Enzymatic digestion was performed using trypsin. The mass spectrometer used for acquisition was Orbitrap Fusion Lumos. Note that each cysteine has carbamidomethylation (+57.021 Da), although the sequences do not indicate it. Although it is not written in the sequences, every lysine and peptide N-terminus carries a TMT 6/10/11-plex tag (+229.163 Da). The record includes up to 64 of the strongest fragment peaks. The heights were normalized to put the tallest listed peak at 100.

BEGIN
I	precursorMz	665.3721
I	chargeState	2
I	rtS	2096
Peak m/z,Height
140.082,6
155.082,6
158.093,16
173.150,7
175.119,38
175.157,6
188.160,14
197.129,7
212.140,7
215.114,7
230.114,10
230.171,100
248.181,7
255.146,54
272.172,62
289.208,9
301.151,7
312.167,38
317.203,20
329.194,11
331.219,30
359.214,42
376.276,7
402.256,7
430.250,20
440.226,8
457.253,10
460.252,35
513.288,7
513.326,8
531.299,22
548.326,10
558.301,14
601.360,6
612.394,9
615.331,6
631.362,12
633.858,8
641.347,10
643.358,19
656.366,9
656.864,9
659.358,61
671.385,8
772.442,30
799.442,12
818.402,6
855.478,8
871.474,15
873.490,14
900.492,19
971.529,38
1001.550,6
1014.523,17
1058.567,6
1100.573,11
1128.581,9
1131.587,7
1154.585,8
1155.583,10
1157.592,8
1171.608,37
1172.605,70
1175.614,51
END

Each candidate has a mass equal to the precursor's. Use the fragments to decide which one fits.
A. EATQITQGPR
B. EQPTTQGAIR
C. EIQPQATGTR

Candidate A.

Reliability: 0.99
Assignments: {"230.17": "whole tag", "272.17": "y(2)", "659.36": "b(4)", "255.15": "y(2)-17", "359.21": "b(1)", "175.12": "y(1)", "312.17": "y(3)-17", "971.53": "y(9)", "772.44": "b(5)", "331.22": "a(1)", "531.30": "b(3)", "430.25": "b(2)", "900.49": "y(8)", "158.09": "y(1)-17", "873.49": "b(6)", "558.30": "y(5)", "631.36": "a(4)", "799.44": "y(7)", "329.19": "y(3)", "641.35": "b(4)-18", "230.11": "int. TQ", "457.25": "y(4)", "656.86": "precursor-17^2", "656.37": "precursor-18^2", "855.48": "b(6)-18", "440.23": "y(4)-17", "671.39": "y(6)", "513.29": "b(3)-18", "301.15": "int. ATQ", "402.26": "a(2)", "1001.55": "b(7)", "1058.57": "b(8)", "155.08": "int. GP"}
Likely co-fragmented peptide: SPVVSGDTSPR/2 at m/z 665.86, with y(4) 460.25, b(3) 513.33, b(4) 612.39, y(8) 818.40, b(7) 871.47, y(10) 1014.52